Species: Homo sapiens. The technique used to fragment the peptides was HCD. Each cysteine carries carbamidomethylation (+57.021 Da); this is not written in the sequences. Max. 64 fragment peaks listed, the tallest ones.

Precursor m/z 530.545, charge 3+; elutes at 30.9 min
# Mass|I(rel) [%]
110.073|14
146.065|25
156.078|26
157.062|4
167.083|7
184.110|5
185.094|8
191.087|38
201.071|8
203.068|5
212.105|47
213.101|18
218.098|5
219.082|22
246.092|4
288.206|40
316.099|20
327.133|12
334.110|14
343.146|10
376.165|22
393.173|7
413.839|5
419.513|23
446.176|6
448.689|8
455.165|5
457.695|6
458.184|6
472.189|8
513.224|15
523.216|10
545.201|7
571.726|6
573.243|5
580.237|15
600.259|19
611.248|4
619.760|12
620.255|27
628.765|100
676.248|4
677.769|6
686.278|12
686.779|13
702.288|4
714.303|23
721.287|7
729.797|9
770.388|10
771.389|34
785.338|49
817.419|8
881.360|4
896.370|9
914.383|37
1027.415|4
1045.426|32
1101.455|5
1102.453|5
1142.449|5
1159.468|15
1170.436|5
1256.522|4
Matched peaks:
imm(H) 110.07
y1 156.08
int(PN-CO) 184.11
a2 191.09
b2-H2O 201.07
int(SD) 203.07
int(PN) 212.11
y2 213.10
int(NM-CO) 218.10
b2 219.08
int(NM) 246.09
b3-H2O 316.10
int(DPN) 327.13
b3 334.11
int(PNM) 343.15
y3 376.17
y7(2+) 393.17
y11(3+) 419.51
int(NMEA) 446.18
y8-H2O(2+) 448.69
y8(2+) 457.70
int(PNME) 472.19
y4 513.22
y9(2+) 523.22
y10-NH3(2+) 571.73
y10(2+) 580.24
y5 600.26
y11-H2O(2+) 619.76
y11-NH3(2+) 620.26
y11(2+) 628.77
b6 676.25
y12-NH3(2+) 677.77
y12(2+) 686.28
y12(2+) iso1 686.78
y6 714.30
y13-NH3(2+) 721.29
y13(2+) 729.80
y7 785.34
y8-H2O 896.37
y8 914.38
y9-H2O 1027.42
y9 1045.43
y10-NH3 1142.45
y10 1159.47
y11 1256.52
Peptide call: MSDPNMEANSHYGH 0.99
Calculated monoisotopic mass: 1588.6035 Da; Bond coverage: 13 of 13; Source protein: Platelet endothelial cell adhesion molecule (PECAM1, P16284); Species: Homo sapiens; Precursor neutral mass: 1588.613 Da; Order taken from the database: none